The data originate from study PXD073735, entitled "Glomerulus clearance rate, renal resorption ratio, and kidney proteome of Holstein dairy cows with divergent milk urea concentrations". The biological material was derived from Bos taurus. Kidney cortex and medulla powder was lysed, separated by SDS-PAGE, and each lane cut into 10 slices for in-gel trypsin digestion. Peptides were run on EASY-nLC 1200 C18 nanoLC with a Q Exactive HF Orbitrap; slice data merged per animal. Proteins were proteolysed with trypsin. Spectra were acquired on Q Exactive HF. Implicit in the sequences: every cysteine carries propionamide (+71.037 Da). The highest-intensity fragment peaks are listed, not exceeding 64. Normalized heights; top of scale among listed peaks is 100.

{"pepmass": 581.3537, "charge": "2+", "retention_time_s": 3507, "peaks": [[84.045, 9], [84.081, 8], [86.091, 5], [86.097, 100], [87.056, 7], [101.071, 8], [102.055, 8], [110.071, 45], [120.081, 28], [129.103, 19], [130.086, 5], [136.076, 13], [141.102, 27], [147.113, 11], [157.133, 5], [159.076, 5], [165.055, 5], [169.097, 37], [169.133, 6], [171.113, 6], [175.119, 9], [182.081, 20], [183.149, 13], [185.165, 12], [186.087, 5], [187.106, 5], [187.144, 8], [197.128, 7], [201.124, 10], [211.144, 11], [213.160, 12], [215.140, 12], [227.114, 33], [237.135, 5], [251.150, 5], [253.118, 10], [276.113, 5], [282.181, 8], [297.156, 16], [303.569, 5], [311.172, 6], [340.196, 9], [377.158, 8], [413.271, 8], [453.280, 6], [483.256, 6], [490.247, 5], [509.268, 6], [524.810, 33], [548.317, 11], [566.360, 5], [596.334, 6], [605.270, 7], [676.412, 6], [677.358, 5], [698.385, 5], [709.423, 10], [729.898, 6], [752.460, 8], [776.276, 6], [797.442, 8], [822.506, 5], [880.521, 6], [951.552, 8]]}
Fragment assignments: 84.045 [immonium Q-NH3], 86.097 [immonium L/I], 101.071 [immonium Q], 110.071 [immonium H], 141.102 [internal PA-CO], 169.097 [internal PA], 183.149 [a2+], 185.165 [internal VI-CO], 187.106 [internal SV], 211.144 [b2+], 213.160 [internal VI], 227.114 [y2+], 251.150 [internal LH], 282.181 [b3+], 297.156 [internal PAQ], 340.196 [y3+], 413.271 [internal SVIL], 453.280 [y4+], 483.256 [internal PAQSV], 524.810 [y10++], 566.360 [y5+], 596.334 [b6+], 709.423 [b7+], 752.460 [y7+], 822.506 [b8+], 880.521 [y8+], 951.552 [y9+]
Call: IPAQSVILLHA
Reliability: 99%
PTMs: none
Chemical formula: C54H92N14O14
Precursor error: +0.9 ppm
Share of listed intensity explained: 60%
Cleavages seen: 8 of 10
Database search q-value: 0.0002
Source protein: Aspartate aminotransferase, mitochondrial (GOT2, P12344)
Residues: 201-211
Organism: Bos taurus
Order not shown by the fragments: S5-V6, H10-A11